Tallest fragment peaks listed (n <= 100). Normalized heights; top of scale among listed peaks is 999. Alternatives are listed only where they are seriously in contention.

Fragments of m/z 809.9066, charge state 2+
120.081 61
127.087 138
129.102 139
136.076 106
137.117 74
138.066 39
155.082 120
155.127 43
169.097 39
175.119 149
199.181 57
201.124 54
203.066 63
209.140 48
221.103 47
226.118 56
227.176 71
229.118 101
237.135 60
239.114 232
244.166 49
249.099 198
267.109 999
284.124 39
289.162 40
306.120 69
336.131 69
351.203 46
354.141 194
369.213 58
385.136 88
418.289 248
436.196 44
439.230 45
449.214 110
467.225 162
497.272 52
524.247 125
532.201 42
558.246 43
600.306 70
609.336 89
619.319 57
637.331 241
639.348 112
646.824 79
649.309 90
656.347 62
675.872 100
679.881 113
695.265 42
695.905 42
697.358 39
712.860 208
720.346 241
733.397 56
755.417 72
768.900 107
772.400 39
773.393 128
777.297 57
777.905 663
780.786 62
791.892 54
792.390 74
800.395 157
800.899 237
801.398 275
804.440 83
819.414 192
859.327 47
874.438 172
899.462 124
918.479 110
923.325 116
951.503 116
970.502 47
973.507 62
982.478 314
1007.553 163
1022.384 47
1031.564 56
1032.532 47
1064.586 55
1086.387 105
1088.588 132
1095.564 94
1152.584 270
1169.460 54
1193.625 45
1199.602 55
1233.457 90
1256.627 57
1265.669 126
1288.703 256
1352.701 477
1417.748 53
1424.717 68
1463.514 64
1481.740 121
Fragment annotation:
y1 +R 175.119
y2 +N 289.162
y3 +M(ox) 436.196
y5 +NV 649.309
y6 +A 720.346
y7 +V 819.414
y8 +Y 982.478
y9 +L 1095.564
y10 +G 1152.584
y11 +L 1265.669
y12 +S 1352.701
y13 +E 1481.740
b2 +HE 267.109
b3 +S 354.141
b4 +L 467.225
b5 +G 524.247
b6 +L 637.331
b7 +Y 800.395
b8 +V 899.462
b9 +A 970.502
y6-CH4SO 656.347
y7-CH4SO 755.417
y8-CH4SO 918.479
y9-CH4SO 1031.564
y10-CH4SO 1088.588
y12-CH4SO 1288.703
y13-CH4SO 1417.748
b2-H2O 249.099
b3-H2O 336.131
b4-H2O 449.214
b6-H2O 619.319
a2 239.114
a4 439.230
a6 609.336
a7 772.400
parent-CH4SO++ 777.905
parent-H2O++ 800.899
parent-NH3++ 801.398
int. SL 201.124
imm. Y 136.076
Call: HESLGLYVANVM(ox)NR - 99%
Mods: oxidation on M12
Molecular formula: C69H111N21O22S
Monoisotopic mass: 1617.7933 Da
Precursor error: +3.3 ppm
Source protein: CP60 (Map60, Q24147)
Residues: 400-413
Neutral mass: 1617.799 Da
Residues whose order the peaks leave open: N10-V11

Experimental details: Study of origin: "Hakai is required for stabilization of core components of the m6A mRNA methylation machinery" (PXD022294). Material from Drosophila melanogaster was analysed. Recorded for this sample: strain: S2R+; material: cells; silac mix: Hakai knockdown (heavy) vs lacZ control knockdown (light), forward. The proteins underwent trypsin digestion. Fragment spectra were generated by HCD and measured on Q Exactive Plus.